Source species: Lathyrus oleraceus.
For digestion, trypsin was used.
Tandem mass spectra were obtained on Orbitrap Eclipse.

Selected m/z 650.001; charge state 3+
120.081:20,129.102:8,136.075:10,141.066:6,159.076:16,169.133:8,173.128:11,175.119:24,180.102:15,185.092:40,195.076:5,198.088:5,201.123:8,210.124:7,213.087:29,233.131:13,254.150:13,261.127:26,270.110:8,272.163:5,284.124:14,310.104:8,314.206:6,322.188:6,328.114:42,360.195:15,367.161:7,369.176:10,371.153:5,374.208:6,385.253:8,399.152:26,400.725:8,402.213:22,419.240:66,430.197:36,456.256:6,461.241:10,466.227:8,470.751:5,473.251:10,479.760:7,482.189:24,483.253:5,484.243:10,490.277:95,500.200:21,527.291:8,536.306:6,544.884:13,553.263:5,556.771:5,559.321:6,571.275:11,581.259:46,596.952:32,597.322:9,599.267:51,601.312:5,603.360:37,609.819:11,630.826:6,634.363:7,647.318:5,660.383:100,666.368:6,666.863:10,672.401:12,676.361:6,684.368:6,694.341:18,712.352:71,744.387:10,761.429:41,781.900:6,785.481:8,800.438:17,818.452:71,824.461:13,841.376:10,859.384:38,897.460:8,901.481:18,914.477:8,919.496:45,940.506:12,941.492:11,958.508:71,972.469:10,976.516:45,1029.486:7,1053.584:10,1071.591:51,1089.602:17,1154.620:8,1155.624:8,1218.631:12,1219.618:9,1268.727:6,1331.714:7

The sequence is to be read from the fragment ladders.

For precursor m/z 650.001 and charge 3+: neutral mass 1946.981 Da.

Take water plus a proton (19.018) as the start and read the y series from the C-terminus:
y1 175.119: +156.101 = R
y2 322.188: +147.069 = F
y3 419.240: +97.052 = P
y4 490.277: +71.037 = A
y5 603.360: +113.083 = L/I
y6 660.383: +57.023 = G
y7 761.429: +101.046 = T
y8 818.452: +57.023 = G
y9 919.496: +101.044 = T
y10 976.516: +57.020 = G
y11 1089.602: +113.086 = L/I
From the last y ion to the whole peptide (MH+): 858.39 = a gap, not read here

The b series goes from the N-terminus, and its starting value is a proton (1.007):
b2 213.087: +212.080 = maybe D + P; order not shown
b3 328.114: +115.027 = a mass that would fit D
b4 399.152: +71.038 = A
b5 500.200: +101.048 = T
b6 599.267: +99.067 = V
b7 712.352: +113.085 = L/I
b8 859.384: +147.032 = M(+15.99)
b9 972.469: +113.085 = L/I
b10 1029.486: +57.017 = G

What the steps support is {212.080}{115.027}ATVLM[+15.9949]LGTGTGLAPFR; they leave the rest open. L is written for L/I.

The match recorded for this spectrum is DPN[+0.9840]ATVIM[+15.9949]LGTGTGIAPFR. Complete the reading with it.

DP accounts for the 212.080 gap (calc. 212.080).
N[+0.9840] accounts for the 115.027 gap (calc. 115.027).
Its calculated mass is 1946.977 Da, and the precursor gives 1946.981.

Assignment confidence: very strong
Ions assigned: 120.081 immonium F | 141.066 internal GT-H2O | 159.076 internal GT | 173.128 internal TV-CO | 175.119 y1 | 185.092 a2 | 195.076 b2-H2O | 201.123 internal TV | 210.124 y3(2+) | 213.087 b2 | 233.131 internal IM[+15.9949]-CO | 254.150 internal ATV-H2O | 261.127 internal IM[+15.9949] | 272.163 internal ATV | 284.124 internal PN[+0.9840]A | 310.104 b3-H2O | 314.206 internal TVI | 322.188 y2 | 328.114 b3 | 360.195 internal VIM[+15.9949] | 371.153 a4 | 374.208 internal IM[+15.9949]L | 399.152 b4 | 400.725 y8-H2O(2+) | 402.213 y3-NH3 | 419.240 y3 | 461.241 internal TVIM[+15.9949] | 473.251 y4-NH3 | 479.760 y10-H2O(2+) | 482.189 b5-H2O | 484.243 internal PN[+0.9840]ATV | 490.277 y4 | 500.200 b5 | 536.306 y11-H2O(2+) | 571.275 a6 | 581.259 b6-H2O | 597.322 internal PN[+0.9840]ATVI | 599.267 b6 | 603.360 y5 | 609.819 y12-H2O(2+) | 660.383 y6 | 694.341 b7-H2O | 712.352 b7 | 761.429 y7 | 800.438 y8-H2O | 818.452 y8 | 841.376 b8-H2O | 859.384 b8 | 901.481 y9-H2O | 919.496 y9 | 958.508 y10-H2O | 972.469 b9 | 976.516 y10 | 1029.486 b10 | 1071.591 y11-H2O | 1089.602 y11 | 1218.631 y12-H2O | 1219.618 y12-NH3 | 1331.714 y13-H2O